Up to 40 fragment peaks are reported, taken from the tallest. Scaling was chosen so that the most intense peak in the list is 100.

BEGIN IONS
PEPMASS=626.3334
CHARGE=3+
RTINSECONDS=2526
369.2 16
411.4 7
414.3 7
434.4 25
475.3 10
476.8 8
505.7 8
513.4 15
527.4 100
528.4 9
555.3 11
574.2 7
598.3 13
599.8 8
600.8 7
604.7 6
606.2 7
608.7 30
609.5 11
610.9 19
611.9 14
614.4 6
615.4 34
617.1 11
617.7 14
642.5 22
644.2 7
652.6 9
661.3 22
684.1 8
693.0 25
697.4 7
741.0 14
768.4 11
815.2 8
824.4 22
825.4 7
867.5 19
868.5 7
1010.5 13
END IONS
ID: [+229.1629]-DPIVNVWYSVNGER (confidence 0.99)
Mods: a TMT 6/10/11-plex tag on the N-terminus; Calculated monoisotopic mass: 1875.9682 Da; Error: +5.4 ppm; Matched intensity: 58%; Source protein: Eukaryotic translation initiation factor 3 subunit I (EIF3I, Q13347); Position in protein: 31-44; Taxon: Homo sapiens; Precursor neutral mass: 1875.978 Da
Annotation: 475.3 (y4); 574.2 (y5); 661.3 (y6); 824.4 (y7); 1010.5 (y8); 505.7 (y8^2); 768.4 (b5); 867.5 (b6); 434.4 (b6^2); 608.7 (b8^2); 652.6 (b9^2); 644.2 (y6-17); 599.8 (b8-18^2); 693.0 (b10-18^2); 414.3 (a2); 527.4 (b7^2 or a3); 555.3 (b3 or y9^2); 825.4 (y7 isotope); 868.5 (b6 isotope)

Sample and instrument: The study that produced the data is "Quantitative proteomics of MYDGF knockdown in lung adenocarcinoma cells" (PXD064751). In terms of species, the sample is from Homo sapiens. Proteolysis was carried out with trypsin. Spectra were acquired by CID fragmentation; the instrument was Orbitrap Fusion Lumos. Low-resolution MS/MS; allow 0.5 m/z on fragment masses.